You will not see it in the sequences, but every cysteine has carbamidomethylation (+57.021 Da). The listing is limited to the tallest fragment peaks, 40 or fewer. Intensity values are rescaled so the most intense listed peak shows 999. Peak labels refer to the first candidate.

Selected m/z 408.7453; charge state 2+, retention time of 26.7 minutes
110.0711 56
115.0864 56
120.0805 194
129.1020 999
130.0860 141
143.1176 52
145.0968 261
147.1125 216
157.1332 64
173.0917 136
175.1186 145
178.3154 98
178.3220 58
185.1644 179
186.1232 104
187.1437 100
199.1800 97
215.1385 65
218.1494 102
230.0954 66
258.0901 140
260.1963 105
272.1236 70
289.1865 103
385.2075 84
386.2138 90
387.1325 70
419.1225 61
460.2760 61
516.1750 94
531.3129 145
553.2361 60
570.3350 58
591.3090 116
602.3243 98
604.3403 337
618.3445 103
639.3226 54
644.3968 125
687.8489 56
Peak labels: y1-H2O = 129.1020; y1-NH3 = 130.0860; a2 = 145.0968; y1 = 147.1125; b2 = 173.0917; y2 = 260.1963; int AAE = 272.1236; int IAAE = 385.2075; y4 = 460.2760; y5 = 531.3129; y6 = 644.3968
Leading candidate: TAIAAELK 0.98
Mods: none | Formula: C36H65N9O12 | Monoisotopic mass: 815.4753 Da | Precursor mass error: +1.0 ppm | Bond coverage: 5 of 7 | Neutral mass: 815.476 Da

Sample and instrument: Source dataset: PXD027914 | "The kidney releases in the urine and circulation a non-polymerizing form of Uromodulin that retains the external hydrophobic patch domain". Sample conditions: organism: Homo sapiens; method: Orbitrap Fusion Lumos, trypsin digest, EThcD. Cleaved with trypsin. The method of fragmentation was HCD.